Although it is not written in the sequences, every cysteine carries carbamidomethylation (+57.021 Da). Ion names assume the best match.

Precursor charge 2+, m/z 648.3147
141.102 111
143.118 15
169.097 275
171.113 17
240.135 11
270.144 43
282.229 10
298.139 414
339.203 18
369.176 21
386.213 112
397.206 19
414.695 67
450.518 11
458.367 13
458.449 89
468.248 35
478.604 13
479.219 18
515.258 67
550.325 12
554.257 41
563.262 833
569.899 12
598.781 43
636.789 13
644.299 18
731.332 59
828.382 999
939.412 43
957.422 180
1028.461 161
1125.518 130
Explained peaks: int AP-CO 141.102; a2 143.118; int AP 169.097; b2 171.113; int APA 240.135; int PAQ(deam) 298.139; b4 339.203; int APAQ(deam) 369.176; y4 386.213; y8²⁺ 414.695; b5 468.248; y9²⁺ 479.219; y5 515.258; y11-H2O²⁺ 554.257; y11²⁺ 563.262; y12²⁺ 598.781; y6 644.299; y7 731.332; y8 828.382; y9-H2O 939.412; y9 957.422; y10 1028.461; y11 1125.518
Proposed peptide: VAPAQ(deam)PSEEGPGR [0.99]
Modified residues: deamidation on Q5
Precursor mass error: -0.4 ppm
Matched intensity: 94%
Source protein: Eukaryotic translation initiation factor 4B (EIF4B, P23588)
Taxon: Homo sapiens
Neutral mass: 1294.615 Da
Stretches of unproven order: G10-R13

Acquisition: The sample analysed here came from Homo sapiens. The sample: strain: U2OS; material: whole cell lysate; method: SILAC (light vs heavy arginine), Q Exactive Top10 DDA. Protease used: trypsin. Fragmentation method: HCD.